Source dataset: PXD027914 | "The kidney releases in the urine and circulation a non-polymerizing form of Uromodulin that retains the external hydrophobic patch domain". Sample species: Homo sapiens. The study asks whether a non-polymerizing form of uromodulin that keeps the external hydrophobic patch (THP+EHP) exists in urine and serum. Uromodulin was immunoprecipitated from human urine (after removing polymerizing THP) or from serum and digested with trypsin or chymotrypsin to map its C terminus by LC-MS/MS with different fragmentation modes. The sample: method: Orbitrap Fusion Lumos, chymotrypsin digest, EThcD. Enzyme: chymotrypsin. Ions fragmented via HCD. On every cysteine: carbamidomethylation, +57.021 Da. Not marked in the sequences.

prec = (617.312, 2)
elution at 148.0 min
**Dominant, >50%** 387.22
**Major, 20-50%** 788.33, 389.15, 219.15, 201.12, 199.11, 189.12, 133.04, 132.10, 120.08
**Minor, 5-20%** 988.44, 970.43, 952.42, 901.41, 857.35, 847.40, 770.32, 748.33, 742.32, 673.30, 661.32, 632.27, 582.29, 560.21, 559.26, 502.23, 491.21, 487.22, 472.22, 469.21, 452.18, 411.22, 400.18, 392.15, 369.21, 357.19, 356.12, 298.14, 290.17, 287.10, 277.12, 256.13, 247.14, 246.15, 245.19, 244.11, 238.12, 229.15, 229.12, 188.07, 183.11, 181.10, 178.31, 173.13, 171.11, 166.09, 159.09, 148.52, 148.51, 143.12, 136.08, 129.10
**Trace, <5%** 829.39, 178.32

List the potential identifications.
1) VFEDLGWPTGL [99%]

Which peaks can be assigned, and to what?
Imm-F at 120.08, y1 at 132.10, Imm-W at 159.09, y2-H2O at 171.11, y2 at 189.12, a2 at 219.15, int PTG-H2O at 238.12, b2 at 247.14, int PTG at 256.13, y3 at 290.17, int LGW at 357.19, y4-H2O at 369.21, y4 at 387.22, int FED at 392.15, int DLGW at 472.22, b4 at 491.21, b6 at 661.32, b7-H2O at 829.39, b7 at 847.40

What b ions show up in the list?
b2, b4, b6 and b7.